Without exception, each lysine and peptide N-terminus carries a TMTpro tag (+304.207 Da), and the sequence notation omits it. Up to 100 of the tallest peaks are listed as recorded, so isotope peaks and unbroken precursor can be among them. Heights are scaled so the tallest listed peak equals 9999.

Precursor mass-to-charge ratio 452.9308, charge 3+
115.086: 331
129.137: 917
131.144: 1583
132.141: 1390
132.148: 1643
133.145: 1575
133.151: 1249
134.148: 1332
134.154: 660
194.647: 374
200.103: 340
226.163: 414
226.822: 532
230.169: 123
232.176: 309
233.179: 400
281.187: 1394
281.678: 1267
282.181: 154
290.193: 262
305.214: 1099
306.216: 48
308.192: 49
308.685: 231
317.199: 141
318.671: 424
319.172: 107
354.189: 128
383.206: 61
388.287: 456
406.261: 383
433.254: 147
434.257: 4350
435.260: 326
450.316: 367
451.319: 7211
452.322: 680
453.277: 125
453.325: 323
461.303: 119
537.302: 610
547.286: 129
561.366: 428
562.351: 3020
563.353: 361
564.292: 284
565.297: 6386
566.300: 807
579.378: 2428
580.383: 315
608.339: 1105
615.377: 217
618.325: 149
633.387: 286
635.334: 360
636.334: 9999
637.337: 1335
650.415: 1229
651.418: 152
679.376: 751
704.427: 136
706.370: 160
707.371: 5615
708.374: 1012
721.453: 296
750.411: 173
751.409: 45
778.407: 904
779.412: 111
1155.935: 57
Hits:
  EMAAAQK [99%]
Modified residues: only the fixed ones | Calculated mass: 1355.7728 Da | Cleavages seen: 6 of 6 | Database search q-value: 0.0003 | Measured neutral mass: 1355.771 Da | Order not fixed by the main ion series: none
Fragment ions:
129.137 reporter ion
131.144 reporter ion
132.141 reporter ion
132.148 reporter ion
133.145 reporter ion
133.151 reporter ion
134.148 reporter ion
134.154 reporter ion
200.103 AQ internal
226.163 y1++
281.678 y2-NH3++
282.181 y2-NH3++ isotope
290.193 y2++
305.214 tag ion
306.216 tag ion isotope
317.199 y3-NH3++
406.261 a1
434.257 b1
435.260 b1 isotope
451.319 y1
452.322 y1 isotope
453.325 y1 2nd isotope
537.302 a2
547.286 b2-H2O
561.366 y2-H2O
562.351 y2-NH3
563.353 y2-NH3 isotope
565.297 b2
566.300 b2 isotope
579.378 y2
580.383 y2 isotope
608.339 a3
618.325 b3-H2O
633.387 y3-NH3
636.334 b3
637.337 b3 isotope
650.415 y3
651.418 y3 isotope
679.376 a4
704.427 y4-NH3
707.371 b4
708.374 b4 isotope
721.453 y4
750.411 a5
751.409 a5 isotope
778.407 b5
779.412 b5 isotope

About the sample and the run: The proteins underwent trypsin digestion. Data were collected on Orbitrap Fusion Lumos.